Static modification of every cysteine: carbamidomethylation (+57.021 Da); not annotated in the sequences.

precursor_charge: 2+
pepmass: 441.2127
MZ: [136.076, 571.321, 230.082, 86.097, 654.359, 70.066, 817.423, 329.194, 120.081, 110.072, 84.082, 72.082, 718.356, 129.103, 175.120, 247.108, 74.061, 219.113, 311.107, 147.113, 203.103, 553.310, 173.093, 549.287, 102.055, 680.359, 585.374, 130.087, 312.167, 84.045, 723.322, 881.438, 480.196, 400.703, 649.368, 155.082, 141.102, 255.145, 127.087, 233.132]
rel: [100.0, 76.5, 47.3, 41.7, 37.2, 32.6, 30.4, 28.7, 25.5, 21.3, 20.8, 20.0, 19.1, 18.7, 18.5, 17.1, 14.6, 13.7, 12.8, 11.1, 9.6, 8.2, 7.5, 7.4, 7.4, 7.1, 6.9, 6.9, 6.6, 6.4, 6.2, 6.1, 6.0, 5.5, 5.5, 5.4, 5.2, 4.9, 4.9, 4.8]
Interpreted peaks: {"175.120": "y1 +R", "329.194": "y3 +GP", "571.321": "y5 +EL", "718.356": "y6 +M[Oxidation]", "311.107": "b2 +YM[Oxidation]", "255.145": "y2-NH3", "312.167": "y3-NH3", "553.310": "y5-H2O", "654.359": "y6-CH4SO", "247.108": "b2-CH4SO", "127.087": "int(GP-CO)", "155.082": "int(GP)", "70.066": "immonium P", "84.045": "immonium E-H2O", "86.097": "immonium L/I", "102.055": "immonium E", "136.076": "immonium Y"}
First choice: YM[Oxidation]ELGPR, very strong, 98%
Modifications: oxidation on M2
Molecular formula: C38H60N10O12S
Monoisotopic mass: 880.4113 Da
Precursor error: -0.5 ppm
Bond coverage: 4 of 6
Observed mass: 880.411 Da
Residues whose order the peaks leave open: E3-L4, G5-P6

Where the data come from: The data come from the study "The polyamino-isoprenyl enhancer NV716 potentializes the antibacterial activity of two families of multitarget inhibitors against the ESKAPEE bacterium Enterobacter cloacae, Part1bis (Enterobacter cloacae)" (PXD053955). Organism: Enterobacter cloacae. Recorded for this sample: strain: ATCC 23355; material: cell lysate; extract: streptavidin enrichment of click-labelled proteins. Digestion of the proteins employed trypsin. The peptides were measured on Q Exactive Plus. Multiply charged fragments may be listed at their singly charged m/z, since the data were charge-deconvoluted.